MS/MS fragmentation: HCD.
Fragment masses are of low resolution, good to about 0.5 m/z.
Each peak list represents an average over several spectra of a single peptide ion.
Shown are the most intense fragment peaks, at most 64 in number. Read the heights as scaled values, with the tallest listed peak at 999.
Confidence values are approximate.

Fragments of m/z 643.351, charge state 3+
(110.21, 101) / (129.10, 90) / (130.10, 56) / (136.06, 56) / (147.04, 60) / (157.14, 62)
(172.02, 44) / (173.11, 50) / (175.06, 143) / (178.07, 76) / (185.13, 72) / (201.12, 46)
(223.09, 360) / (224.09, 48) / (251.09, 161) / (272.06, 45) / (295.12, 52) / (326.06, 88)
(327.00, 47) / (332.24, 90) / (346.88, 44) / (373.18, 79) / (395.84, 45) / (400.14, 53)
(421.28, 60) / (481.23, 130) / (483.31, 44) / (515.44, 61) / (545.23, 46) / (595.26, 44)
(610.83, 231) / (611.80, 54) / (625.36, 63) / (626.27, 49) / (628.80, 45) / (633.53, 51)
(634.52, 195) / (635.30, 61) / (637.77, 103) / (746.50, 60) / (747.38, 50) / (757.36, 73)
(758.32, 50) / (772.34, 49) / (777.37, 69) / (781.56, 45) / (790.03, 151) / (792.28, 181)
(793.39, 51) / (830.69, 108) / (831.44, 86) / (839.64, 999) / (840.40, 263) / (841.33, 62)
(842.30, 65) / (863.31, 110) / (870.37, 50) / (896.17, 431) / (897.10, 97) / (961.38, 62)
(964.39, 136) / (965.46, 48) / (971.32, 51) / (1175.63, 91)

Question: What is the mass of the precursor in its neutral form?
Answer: M = (m/z − 1.00728) × 3 = 1927.031 Da.

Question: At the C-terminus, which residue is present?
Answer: It is arginine (R).

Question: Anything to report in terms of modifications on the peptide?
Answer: Yes. The peptide carries the following: carbamidomethylation on C5.

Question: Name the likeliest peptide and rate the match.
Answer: HIVSC[Carbamidomethyl]RPLHANQGVAIR
Reliability: 99%
Alternative assignments: n/a

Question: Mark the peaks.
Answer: 839.64 y15++, 896.17 y16++, 223.09 a2, 634.52 b11-H2O++, 251.09 b2, 790.03 y14++, 175.06 y1, 830.69 y15-H2O++, 110.21 immonium H, 1175.63 y11, 332.24 b3-H2O, 757.36 y7, 625.36 y6-H2O, 157.14 y1-H2O, 515.44 y5, 746.50 y13++, 483.31 y9++

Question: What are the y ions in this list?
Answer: y1, y5, y7, y9, y11, y13, y14, y15 and y16.

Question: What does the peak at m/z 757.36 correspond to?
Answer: The ion at m/z 757.36 is y7, corresponding to the last 7 residues (NQGVAIR), charge 1+.

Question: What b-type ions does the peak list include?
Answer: b2.

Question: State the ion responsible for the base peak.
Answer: m/z 839.64 is identified as y15++, representing the last 15 residues (VSCRPLHANQGVAIR), charge 2+.